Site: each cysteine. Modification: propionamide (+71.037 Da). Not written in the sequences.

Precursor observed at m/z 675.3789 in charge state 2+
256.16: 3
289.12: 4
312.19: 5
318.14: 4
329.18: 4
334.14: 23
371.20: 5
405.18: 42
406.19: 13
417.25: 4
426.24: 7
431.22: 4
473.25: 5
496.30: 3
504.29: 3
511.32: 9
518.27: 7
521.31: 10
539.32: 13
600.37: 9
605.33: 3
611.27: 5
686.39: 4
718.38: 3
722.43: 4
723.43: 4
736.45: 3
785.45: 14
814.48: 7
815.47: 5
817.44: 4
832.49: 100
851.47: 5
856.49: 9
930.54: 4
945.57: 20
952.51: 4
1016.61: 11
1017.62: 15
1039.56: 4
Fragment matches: y4 (521.31), y7 +PLT (832.49), y8 +L (945.57), y9 +A (1016.61), b3 +DAF (334.14), b4 +A (405.18), b5 +L (518.27), y4-NH3 (504.29), y5-NH3 (605.33), y7-H2O (814.48), y7-NH3 (815.47), b10-NH3 (1039.56), int PLT (312.19), int LTN (329.18), int PLTN (426.24), int PLTNL (539.32), int PLTNLF (686.39)
Shortlist:
* DAFALPLTNLFK, probability 90%
PTMs: none
Formula: C65H100N14O17
Monoisotopic mass: 1348.7391 Da
Precursor error: +3.1 ppm
Backbone bonds with an ion: 4 of 11
Cleavage: one end was not made by the enzyme
Stretches of unproven order: D1-F3, P6-T8, N9-K12

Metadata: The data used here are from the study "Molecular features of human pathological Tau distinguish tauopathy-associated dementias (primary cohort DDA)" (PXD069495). The sample is from Homo sapiens. Experimental condition: material: cerebral cortex; clinical group: Alzheimer disease; extract: sarkosyl-insoluble fraction. The proteins underwent trypsin digestion. The experiment used timsTOF Pro as its mass spectrometer.